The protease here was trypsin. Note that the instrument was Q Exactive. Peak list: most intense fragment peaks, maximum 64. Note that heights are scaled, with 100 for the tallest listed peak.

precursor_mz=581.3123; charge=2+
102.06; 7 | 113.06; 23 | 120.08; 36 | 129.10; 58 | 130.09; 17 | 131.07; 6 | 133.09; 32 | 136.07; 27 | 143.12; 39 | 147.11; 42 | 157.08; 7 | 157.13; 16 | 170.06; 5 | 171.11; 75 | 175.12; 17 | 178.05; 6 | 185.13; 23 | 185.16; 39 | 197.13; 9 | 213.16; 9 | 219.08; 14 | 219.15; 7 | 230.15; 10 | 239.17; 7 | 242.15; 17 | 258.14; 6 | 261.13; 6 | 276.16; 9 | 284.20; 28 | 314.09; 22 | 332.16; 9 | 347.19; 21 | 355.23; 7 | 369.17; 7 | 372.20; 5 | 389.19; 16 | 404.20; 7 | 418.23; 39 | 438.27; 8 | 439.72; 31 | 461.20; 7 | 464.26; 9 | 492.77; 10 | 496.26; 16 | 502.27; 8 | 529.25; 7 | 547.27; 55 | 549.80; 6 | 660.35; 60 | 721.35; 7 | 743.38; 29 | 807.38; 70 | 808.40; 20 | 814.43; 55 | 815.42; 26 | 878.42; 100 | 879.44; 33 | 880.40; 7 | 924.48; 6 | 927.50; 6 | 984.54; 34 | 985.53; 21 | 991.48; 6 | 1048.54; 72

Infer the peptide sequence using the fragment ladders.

Since the precursor at m/z 581.3123 has charge 2+, its neutral mass is 1160.610 Da.

The y-ion series, read from the C-terminus, with a start of 19.018 (water plus a proton):
y1 147.11: +128.09 = K
y2 276.16: +129.05 = E
y3 347.19: +71.03 = A
y4 418.23: +71.04 = A
y5 547.27: +129.04 = E
y6 660.35: +113.08 = L/I
y7 807.38: +147.03 = M(+15.99)
y8 878.42: +71.04 = A
y10 1048.54: +170.12 = a gap consistent with A + V, or G + L/I
From the last y ion up to MH+: 113.08 = L/I

b ladder (N-terminus first), start = proton (1.007):
b2 171.11: +170.10 = a gap consistent with A + V, or G + L/I
b3 284.20: +113.09 = L/I
b4 355.23: +71.03 = A
b5 502.27: +147.04 = M(+15.99)
b ion 815.42: +313.15 = a gap (residues unknown)
Remaining mass between the last b ion and MH+ - H2O: 328.19 = a gap (residues unknown)

b 171.11 plus y 1048.54 differs from the neutral mass plus two protons by 57.03 = G

Peptide: IGLAM[Oxidation]IEAAEK | calculated mass: 1160.611 Da. The steps do not tell L from I, so the letters chosen there are not shown by the ladders.

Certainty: 0.99
Peaks accounted for: E immonium (102.06), y1-18 (129.10), y1-17 (130.09), a2 (143.12), y1 (147.11), internal LA-28 (157.13), b2 (171.11), internal LA (185.13), internal AM[Oxidation] (219.08), internal GLA (242.15), y2-18 (258.14), y2 (276.16), b3 (284.20), internal LAM[Oxidation] (332.16), y3 (347.19), b4 (355.23), y7-64^2 (372.20), y7^2 (404.20), y4 (418.23), b5-64 (438.27), y8^2 (439.72), internal AM[Oxidation]IE (461.20), y9^2 (496.26), b5 (502.27), y5-18 (529.25), y5 (547.27), y6 (660.35), y7 (807.38), y8-64 (814.43), b8 (815.42), y8 (878.42), y9-64 (927.50), y10 (1048.54)